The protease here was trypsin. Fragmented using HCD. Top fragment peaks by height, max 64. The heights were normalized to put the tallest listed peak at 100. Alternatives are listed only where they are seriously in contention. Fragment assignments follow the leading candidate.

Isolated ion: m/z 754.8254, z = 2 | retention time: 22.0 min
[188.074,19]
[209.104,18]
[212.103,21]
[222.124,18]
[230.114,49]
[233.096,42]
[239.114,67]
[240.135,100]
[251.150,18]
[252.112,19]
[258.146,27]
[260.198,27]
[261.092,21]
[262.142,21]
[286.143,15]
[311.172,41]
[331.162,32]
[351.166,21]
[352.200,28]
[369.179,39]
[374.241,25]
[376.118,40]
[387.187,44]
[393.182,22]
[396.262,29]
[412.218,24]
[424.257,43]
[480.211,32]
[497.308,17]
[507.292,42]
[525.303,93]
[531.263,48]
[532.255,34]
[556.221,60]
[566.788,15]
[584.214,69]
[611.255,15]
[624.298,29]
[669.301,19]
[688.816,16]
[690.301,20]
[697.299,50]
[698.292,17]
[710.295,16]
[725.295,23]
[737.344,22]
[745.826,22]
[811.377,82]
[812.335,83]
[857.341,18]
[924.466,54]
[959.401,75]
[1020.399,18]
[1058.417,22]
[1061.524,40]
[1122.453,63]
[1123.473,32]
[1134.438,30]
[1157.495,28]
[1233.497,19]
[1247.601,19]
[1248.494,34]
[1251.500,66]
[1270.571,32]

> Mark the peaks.
- 262.142: y2
- 393.182: y3
- 480.211: y4
- 611.255: y5
- 725.295: y6
- 812.335: y7
- 959.401: y8
- 1122.453: y9
- 1251.500: y10
- 690.301: y11(2+)
- 258.146: b2
- 387.187: b3
- 1233.497: y10-H2O
- 240.135: b2-H2O
- 369.179: b3-H2O
- 745.826: parent-H2O(2+)

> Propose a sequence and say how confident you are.
EKEYFSNMSMDK (confidence 0.99)

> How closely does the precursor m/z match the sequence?
Theory gives m/z 754.8234; the error is then +2.6 ppm.